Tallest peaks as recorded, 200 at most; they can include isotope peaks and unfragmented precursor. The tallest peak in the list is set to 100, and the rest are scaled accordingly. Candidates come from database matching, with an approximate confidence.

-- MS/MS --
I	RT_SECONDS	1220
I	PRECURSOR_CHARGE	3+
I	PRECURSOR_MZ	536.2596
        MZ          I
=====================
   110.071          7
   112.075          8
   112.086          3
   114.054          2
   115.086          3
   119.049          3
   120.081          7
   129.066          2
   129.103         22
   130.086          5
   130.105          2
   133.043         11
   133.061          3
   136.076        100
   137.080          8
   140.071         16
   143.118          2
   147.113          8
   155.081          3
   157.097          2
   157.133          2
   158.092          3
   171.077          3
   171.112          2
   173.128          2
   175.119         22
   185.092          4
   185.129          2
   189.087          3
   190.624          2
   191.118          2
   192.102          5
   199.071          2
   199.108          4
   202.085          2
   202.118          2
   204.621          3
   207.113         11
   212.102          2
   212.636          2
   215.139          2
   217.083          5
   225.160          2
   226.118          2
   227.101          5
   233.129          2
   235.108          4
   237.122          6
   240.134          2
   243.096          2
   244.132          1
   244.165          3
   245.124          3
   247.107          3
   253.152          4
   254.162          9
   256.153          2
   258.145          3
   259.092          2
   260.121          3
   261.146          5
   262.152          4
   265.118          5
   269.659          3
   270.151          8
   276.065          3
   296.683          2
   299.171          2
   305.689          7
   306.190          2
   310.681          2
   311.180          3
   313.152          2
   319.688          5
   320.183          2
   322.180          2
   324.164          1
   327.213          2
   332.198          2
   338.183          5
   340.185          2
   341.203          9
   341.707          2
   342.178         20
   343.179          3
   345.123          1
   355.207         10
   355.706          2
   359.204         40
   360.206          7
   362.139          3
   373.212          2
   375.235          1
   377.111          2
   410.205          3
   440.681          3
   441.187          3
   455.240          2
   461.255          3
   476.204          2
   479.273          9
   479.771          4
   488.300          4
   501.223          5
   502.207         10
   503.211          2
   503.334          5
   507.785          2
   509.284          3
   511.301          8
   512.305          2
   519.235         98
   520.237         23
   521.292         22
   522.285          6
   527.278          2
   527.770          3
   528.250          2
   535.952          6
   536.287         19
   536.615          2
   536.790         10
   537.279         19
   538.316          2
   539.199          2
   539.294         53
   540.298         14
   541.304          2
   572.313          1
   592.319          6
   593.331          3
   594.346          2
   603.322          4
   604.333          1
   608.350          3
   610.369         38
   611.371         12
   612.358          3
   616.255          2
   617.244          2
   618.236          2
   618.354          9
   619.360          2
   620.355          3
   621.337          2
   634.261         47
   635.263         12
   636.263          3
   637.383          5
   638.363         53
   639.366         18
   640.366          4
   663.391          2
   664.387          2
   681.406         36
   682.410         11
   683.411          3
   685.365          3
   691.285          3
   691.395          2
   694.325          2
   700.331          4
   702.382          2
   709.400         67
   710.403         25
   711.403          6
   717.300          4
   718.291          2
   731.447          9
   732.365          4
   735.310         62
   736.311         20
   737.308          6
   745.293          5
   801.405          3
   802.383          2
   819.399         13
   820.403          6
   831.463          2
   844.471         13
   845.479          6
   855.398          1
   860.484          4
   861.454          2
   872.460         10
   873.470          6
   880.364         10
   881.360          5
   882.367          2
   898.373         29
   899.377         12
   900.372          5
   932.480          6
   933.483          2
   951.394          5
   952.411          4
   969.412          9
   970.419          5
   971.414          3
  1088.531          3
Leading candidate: PRTPSVAYTDC[+57.0215]PSR
Certainty: near certain
Molecular formula: C67H107N21O23S
Theoretical neutral mass: 1605.7569 Da
Residues the ladder does not order: P1-R2, P4-S5, P12-S13
Annotated peaks:
| m/z | ion |
|---|---|
| 112.086 | immonium R-NH3 |
| 133.043 | immonium C(cam) |
| 136.076 | immonium Y |
| 137.080 | immonium Y M+1 |
| 143.118 | VA-CO internal |
| 157.097 | PS-CO internal |
| 158.092 | y1-NH3 |
| 171.112 | VA internal |
| 175.119 | y1 |
| 185.092 | PS internal |
| 189.087 | TD-CO internal |
| 199.071 | TD-H2O internal |
| 199.108 | TP internal |
| 207.113 | AY-CO internal |
| 217.083 | TD internal |
| 235.108 | AY internal |
| 237.122 | YT-CO internal |
| 240.134 | SVA-H2O internal |
| 245.124 | y2-NH3 |
| 247.107 | YT-H2O internal |
| 254.162 | b2 |
| 258.145 | SVA internal |
| 260.121 | y4^2 |
| 261.146 | b5-H2O^2 |
| 265.118 | YT internal |
| 270.151 | b5^2 |
| 276.065 | DC[+57.0215] internal |
| 310.681 | b6-H2O^2 |
| 319.688 | b6^2 |
| 327.213 | a3 |
| 338.183 | b3-NH3 |
| 342.178 | y3-NH3 |
| 343.179 | y3-NH3 M+1 |
| 345.123 | C[+57.0215]PS internal |
| 355.207 | b3 |
| 359.204 | y3 |
| 360.206 | y3 M+1 |
| 377.111 | TDC[+57.0215] internal |
| 440.681 | y7-H2O^2 |
| 441.187 | y7-H2O^2 M+1 |
| 476.204 | y8-H2O^2 |
| 501.223 | y4-H2O |
| 502.207 | y4-NH3 |
| 503.211 | y4-NH3 M+1 |
| 511.301 | a5 |
| 512.305 | a5 M+1 |
| 519.235 | y4 |
| 520.237 | y4 M+1 |
| 539.294 | b5 |
| 540.298 | b5 M+1 |
| 541.304 | b5 M+2 |
| 610.369 | a6 |
| 611.371 | a6 M+1 |
| 616.255 | y5-H2O |
| 620.355 | b6-H2O |
| 621.337 | b6-NH3 |
| 634.261 | y5 |
| 635.263 | y5 M+1 |
| 636.263 | y5 M+2 |
| 638.363 | b6 |
| 639.366 | b6 M+1 |
| 640.366 | b6 M+2 |
| 681.406 | a7 |
| 682.410 | a7 M+1 |
| 683.411 | a7 M+2 |
| 691.395 | b7-H2O |
| 709.400 | b7 |
| 710.403 | b7 M+1 |
| 711.403 | b7 M+2 |
| 717.300 | y6-H2O |
| 735.310 | y6 |
| 736.311 | y6 M+1 |
| 737.308 | y6 M+2 |
| 844.471 | a8 |
| 845.479 | a8 M+1 |
| 872.460 | b8 |
| 873.470 | b8 M+1 |
| 880.364 | y7-H2O |
| 881.360 | y7-H2O M+1 |
| 882.367 | y7-H2O M+2 |
| 898.373 | y7 |
| 899.377 | y7 M+1 |
| 900.372 | y7 M+2 |
| 951.394 | y8-H2O |
| 969.412 | y8 |
| 970.419 | y8 M+1 |
| 971.414 | y8 M+2 |
| 1088.531 | b10 |

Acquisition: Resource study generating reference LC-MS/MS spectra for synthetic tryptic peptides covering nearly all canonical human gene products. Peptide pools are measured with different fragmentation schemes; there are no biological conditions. Sample conditions: run type: standard. Method used for fragmentation: HCD. No biological sample was used; the peptides were synthesised.